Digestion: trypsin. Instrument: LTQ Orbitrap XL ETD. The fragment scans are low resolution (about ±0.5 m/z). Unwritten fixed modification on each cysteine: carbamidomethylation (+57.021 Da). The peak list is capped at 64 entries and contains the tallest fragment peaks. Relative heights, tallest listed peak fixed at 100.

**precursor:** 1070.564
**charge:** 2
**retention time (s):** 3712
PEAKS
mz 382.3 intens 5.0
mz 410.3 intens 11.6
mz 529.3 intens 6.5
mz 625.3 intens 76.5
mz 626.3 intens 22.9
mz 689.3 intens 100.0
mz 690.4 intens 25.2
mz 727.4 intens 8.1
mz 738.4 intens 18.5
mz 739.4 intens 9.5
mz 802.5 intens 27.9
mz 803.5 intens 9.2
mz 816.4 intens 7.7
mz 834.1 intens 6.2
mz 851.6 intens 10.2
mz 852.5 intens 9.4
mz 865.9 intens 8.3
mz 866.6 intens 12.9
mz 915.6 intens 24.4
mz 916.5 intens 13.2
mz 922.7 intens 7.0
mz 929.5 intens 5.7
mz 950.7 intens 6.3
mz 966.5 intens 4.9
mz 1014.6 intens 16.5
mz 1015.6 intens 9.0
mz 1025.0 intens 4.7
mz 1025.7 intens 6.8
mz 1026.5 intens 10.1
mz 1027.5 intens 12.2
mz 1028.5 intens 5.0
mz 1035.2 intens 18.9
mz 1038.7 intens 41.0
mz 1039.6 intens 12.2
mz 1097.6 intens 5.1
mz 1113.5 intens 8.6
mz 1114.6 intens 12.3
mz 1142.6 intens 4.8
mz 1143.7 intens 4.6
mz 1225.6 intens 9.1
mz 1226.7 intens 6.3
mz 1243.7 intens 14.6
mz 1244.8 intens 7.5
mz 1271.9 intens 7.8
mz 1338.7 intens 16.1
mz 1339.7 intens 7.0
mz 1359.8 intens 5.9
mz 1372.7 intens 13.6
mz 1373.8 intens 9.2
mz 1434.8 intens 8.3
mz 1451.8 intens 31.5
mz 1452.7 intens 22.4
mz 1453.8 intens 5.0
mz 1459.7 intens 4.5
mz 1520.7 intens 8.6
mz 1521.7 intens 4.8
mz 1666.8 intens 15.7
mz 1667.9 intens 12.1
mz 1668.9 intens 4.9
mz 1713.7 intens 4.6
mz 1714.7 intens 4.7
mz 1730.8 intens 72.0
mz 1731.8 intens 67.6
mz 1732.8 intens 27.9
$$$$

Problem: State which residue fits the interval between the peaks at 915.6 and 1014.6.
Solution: A gap of 99.0 fits valine (V), residue mass 99.1.

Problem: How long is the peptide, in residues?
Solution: Number of residues: 20.

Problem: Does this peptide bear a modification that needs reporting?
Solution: Yes; oxidation on M16.

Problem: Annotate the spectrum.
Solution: 689.3 y7, 802.5 y8, 915.6 y9, 1014.6 y10, 1142.6 y11, 1243.7 y12, 1372.7 y13, 1730.8 y16, 865.9 y16 2+, 922.7 y17 2+, 1035.2 y19 2+, 410.3 b4, 1225.6 b11, 1338.7 b12, 1451.8 b13, 1434.8 b13-NH3, 382.3 a4, 690.4 y7 isotope, 803.5 y8 isotope, 916.5 y9 isotope, 1015.6 y10 isotope, 1244.8 y12 isotope, 1339.7 b12 isotope, 1373.8 y13 isotope, 1452.7 b13 isotope, 1731.8 y16 isotope

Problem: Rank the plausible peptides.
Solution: APQIPNFETQVLLPAM[+15.9949]GAAR (confident, 99%)